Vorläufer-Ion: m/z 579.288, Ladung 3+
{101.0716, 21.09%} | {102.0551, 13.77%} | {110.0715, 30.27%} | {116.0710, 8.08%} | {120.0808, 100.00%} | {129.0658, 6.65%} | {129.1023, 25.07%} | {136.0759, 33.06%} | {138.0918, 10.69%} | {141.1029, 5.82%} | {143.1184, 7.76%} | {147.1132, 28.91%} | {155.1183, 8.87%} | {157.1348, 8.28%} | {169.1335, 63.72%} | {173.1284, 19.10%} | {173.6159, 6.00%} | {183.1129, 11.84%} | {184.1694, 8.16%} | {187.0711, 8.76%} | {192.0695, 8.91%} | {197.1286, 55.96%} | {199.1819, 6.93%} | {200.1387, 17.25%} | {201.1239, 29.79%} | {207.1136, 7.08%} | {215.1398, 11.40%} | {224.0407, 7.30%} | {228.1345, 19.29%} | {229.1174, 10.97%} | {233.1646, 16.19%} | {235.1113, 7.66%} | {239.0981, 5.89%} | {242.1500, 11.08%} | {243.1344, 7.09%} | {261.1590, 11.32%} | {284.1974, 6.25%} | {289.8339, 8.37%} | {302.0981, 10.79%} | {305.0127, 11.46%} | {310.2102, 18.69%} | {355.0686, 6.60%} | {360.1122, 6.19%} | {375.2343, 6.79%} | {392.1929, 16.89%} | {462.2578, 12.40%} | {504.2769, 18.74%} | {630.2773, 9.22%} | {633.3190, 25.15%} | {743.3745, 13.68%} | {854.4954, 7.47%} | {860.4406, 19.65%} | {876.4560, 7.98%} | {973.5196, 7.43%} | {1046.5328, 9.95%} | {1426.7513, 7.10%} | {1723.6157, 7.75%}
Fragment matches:
y3 +SIR 375.2343
y4 +E 504.2769
y5 +E 633.3190
y7 +NI 860.4406
y8 +I 973.5196
b2 +FS 235.1113
a2 207.1136
DGE internal 302.0981
imm. Q 101.0716
imm. E 102.0551
imm. F 120.0808
Shortlist:
1) FSDGEVQINIEESIR	high
Mods: none
Monoisotopic mass: 1734.8424 Da
From protein: Ribose-phosphate pyrophosphokinase (prs, P14193)
Residues: 41-55
Taxon: Bacillus subtilis
Stretches of unproven order: F1-S2, D3-Q7, N9-I10, S13-R15

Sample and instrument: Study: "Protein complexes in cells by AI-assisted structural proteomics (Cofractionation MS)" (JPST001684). The biological material was derived from Bacillus subtilis subsp. subtilis str. 168. The sample: strain: 168. Cleavage enzyme: trypsin. The instrument was Q Exactive.